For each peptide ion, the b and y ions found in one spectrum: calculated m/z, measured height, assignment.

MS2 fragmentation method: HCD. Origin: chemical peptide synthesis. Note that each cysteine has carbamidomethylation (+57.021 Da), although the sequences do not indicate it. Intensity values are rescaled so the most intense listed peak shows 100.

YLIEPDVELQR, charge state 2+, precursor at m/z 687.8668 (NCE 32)
175.119 5 y1
277.155 57 b2
303.178 2 y2
390.239 7 b3
416.262 8 y3
428.730 18 y7++
519.281 3 b4
545.304 8 y4
644.373 27 y5
759.400 9 y6
856.452 100 y7
985.495 31 y8
1098.579 30 y9
1211.663 2 y10

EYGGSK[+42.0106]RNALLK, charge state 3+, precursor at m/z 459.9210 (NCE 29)
147.113 12 y1
260.197 9 y2
357.735 2 y6++
373.281 2 y3
442.787 4 y7++
444.318 1 y4
486.303 10 y8++
514.814 16 y9++
543.325 100 y10++
558.361 1 y5
624.857 5 y11++

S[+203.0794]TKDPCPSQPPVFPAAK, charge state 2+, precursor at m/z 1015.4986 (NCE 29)
147.113 5 y1
218.150 12 y2
386.240 74 y4
533.308 27 y5
569.816 3 y11++
649.832 4 y12++
698.358 54 y13++
729.429 8 y7
755.872 13 y14++
819.919 27 y15++
826.482 100 y8
870.443 3 y16++
1041.573 3 y10
1138.625 51 y11
1298.656 5 y12
1395.709 71 y13
1510.736 13 y14

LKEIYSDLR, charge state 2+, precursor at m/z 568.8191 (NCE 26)
175.119 2 y1
242.186 29 b2
288.203 42 y2
371.229 18 b3
403.230 1 y3
484.313 8 b4
490.262 9 y4
512.277 29 y8++
647.376 3 b5
653.325 30 y5
766.409 29 y6
849.435 18 b7
895.452 100 y7
1023.547 1 y8

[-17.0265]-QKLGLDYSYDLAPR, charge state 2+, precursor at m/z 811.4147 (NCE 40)
175.119 82 y1
240.134 54 b2
272.172 33 y2
343.209 20 y3
353.218 71 b3
410.240 27 b4
456.293 100 y4
523.324 6 b5
550.256 4 y9++
571.320 11 y5
734.383 10 y6
821.415 34 y7
984.479 52 y8
1099.505 49 y9
1212.589 10 y10
1269.611 31 y11
1382.695 7 y12

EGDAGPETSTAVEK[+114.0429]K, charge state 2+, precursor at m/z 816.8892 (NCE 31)
147.113 17 y1
187.071 14 b2
302.098 47 b3
373.135 13 b4
389.251 55 y2
430.157 27 b5
518.293 58 y3
602.314 89 y10++
617.362 35 y4
630.825 37 y11++
656.252 10 b7
666.344 19 y12++
688.399 37 y5
757.300 11 b8
789.446 40 y6
876.479 83 y7
977.526 76 y8
1106.569 17 y9
1203.622 100 y10
1260.643 61 y11

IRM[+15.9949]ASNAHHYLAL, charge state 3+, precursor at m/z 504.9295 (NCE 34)
132.102 41 y1
203.139 23 y2
270.192 1 b2
417.228 3 b3
449.222 18 b8++
517.751 100 b9++
599.283 68 b10++
655.825 18 b11++
689.340 2 b6
691.343 6 b12++
760.377 7 b7
897.436 36 b8

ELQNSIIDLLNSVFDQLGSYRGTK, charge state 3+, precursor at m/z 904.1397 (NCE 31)
147.113 14 y1
243.134 13 b2
305.182 7 y3
371.193 23 b3
461.283 13 y4
485.235 5 b4
505.275 6 y9++
572.267 18 b5
624.346 22 y5
636.323 17 y11++
685.857 8 y12++
711.378 18 y6
729.373 16 y13++
768.400 97 y7
786.394 39 y14++
798.436 6 b7
842.936 32 y15++
881.484 45 y8
899.478 43 y16++
956.992 82 y17++
1009.543 79 y9
1013.534 100 y18++
1070.076 32 y19++
1113.592 29 y20++
1124.569 34 y10
1170.613 32 y21++
1271.638 86 y11
1370.706 28 y12
1439.774 9 b13
1457.738 28 y13
1571.781 39 y14
1684.865 15 y15

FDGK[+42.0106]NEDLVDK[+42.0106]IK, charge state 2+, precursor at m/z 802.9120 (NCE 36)
147.113 33 y1
260.197 38 y2
263.103 38 b2
320.124 7 b3
430.302 74 y3
490.230 18 b4
545.329 100 y4
604.273 3 b5
644.398 49 y5
733.315 1 b6
757.482 35 y6
848.342 3 b7
872.509 36 y7
1001.551 23 y8
1115.594 38 y9
1342.721 4 y11